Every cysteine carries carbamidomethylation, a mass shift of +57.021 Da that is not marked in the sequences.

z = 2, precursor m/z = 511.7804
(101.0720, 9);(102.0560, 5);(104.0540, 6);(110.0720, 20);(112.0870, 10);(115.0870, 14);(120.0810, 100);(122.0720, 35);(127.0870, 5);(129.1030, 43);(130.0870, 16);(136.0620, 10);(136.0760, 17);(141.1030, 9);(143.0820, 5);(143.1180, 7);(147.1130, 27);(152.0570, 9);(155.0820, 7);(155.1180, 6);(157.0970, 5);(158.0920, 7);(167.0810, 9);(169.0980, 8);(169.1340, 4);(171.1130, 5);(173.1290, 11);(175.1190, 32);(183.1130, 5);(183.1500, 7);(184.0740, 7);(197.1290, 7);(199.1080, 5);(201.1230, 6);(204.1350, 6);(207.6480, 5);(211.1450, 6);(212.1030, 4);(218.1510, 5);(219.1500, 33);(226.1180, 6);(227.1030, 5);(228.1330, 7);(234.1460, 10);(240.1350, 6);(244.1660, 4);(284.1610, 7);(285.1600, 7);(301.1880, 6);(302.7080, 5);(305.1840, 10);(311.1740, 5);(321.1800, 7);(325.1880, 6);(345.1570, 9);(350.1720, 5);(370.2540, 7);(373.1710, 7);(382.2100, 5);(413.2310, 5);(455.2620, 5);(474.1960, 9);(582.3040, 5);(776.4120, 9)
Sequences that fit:
1. FVGSIDVASK [good]
PTMs: none | Theoretical neutral mass: 1021.5444 Da | Intensity explained: 37% | Backbone bonds with an ion: 4 of 9 | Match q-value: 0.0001 | From protein: Homoserine dehydrogenase (NCU03935, Q7RZC2) | Protein's organism: Neurospora crassa
Fragment annotation: {"120.0810": "Imm-F", "129.1030": "y(1)-H2O", "130.0870": "y(1)-NH3", "147.1130": "y(1)", "219.1500": "a(2)", "234.1460": "y(2)", "305.1840": "y(3)", "373.1710": "int. GSID", "776.4120": "y(8)"}

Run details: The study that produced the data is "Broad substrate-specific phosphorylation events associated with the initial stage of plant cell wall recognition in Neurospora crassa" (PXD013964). The origin of the sample is Neurospora crassa. Mycelia lysed, reduced, alkylated, trypsin digested, C18 desalted; 200 µg peptides enriched for phosphopeptides by Fe3+-NTA IMAC; label-free LC-MS/MS on Q Exactive (HF) for global and phospho-proteome. Protease: trypsin.